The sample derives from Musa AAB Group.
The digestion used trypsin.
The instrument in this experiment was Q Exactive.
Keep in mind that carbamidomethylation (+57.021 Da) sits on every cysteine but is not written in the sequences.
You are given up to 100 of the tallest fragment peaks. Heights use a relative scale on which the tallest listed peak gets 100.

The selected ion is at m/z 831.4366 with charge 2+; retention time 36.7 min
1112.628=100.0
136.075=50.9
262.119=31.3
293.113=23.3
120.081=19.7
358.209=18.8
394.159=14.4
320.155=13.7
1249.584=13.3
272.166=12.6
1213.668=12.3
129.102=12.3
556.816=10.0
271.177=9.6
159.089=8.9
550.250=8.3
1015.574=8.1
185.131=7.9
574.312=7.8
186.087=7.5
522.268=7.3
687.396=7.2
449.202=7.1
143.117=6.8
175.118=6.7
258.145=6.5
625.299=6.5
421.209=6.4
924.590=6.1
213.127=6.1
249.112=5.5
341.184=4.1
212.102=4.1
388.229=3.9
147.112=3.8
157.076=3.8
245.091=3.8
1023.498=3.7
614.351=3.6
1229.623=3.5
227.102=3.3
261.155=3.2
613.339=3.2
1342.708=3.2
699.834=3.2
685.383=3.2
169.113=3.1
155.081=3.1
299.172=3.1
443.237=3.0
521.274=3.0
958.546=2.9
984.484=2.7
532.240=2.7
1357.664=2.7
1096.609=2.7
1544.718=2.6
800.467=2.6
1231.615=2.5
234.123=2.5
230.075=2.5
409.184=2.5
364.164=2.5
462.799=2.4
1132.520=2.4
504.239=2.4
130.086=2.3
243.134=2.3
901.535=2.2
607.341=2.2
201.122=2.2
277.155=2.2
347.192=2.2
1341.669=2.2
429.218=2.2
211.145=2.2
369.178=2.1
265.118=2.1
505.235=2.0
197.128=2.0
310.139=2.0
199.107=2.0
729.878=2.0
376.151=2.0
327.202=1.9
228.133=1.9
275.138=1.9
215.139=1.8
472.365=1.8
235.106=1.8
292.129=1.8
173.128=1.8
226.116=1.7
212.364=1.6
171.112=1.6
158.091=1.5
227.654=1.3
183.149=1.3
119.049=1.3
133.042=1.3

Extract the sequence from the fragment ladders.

Precursor m/z = 831.4366, charge = 2+, neutral mass = 1660.859 Da.

y fragments, read from the C-terminus, starting with one water and one proton (19.018):
y1 175.118: +156.100 = R
y? 388.229: +213.111 = possibly G + R, or N + V (order not shown)
y? 574.312: +186.083 = W
y? 687.396: +113.084 = L/I
y? 800.467: +113.071 = L/I
y? 958.546: +158.079 = possibly A + S, or G + T (order not shown)
y? 1015.574: +57.028 = G
y? 1112.628: +97.054 = P
y? 1213.668: +101.040 = T
y? 1342.708: +129.040 = E
From the final y ion to the whole peptide (MH+): 319.16 = possibly R + Y (order not shown)

From the N-terminus, the b series, with one proton (1.007) as its origin:
b? 320.155: +319.148 = possibly R + Y (order not shown)
b? 449.202: +129.047 = E
b? 550.250: +101.048 = T

The steps fix <gap 319.148>ETPG<gap 158.079>LLW<gap 213.111>R, where a mass stands for residues that they leave open. L = Leu or Ile.

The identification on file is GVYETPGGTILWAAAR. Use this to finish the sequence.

- GVY: calculated 319.153, observed 319.148
- GT: calculated 158.069, observed 158.079
- AAA: calculated 213.111, observed 213.111
Peptide mass: 1660.857 Da (calculated).

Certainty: very high
Identified fragments:
ion	m/z
y1	175.118
y4	388.229
y5	574.312
y6	687.396
y7	800.467
y8	901.535
y9	958.546
y10	1015.574
y11	1112.628
y11^2+	556.816
y12	1213.668
y12^2+	607.341
y13	1342.708
b3	320.155
b4	449.202
b5	550.250
y1-NH3	158.091
b5-H2O	532.240
a2	129.102
a4	421.209
int PG	155.081
int TP-CO	171.112
int TI-H2O	197.128
int TP	199.107
int PGG	212.102
int TI	215.139
int YE-CO	265.118
int YE	293.113
int YET-H2O	376.151
int YET	394.159
Imm-Y	136.075
Imm-W	159.089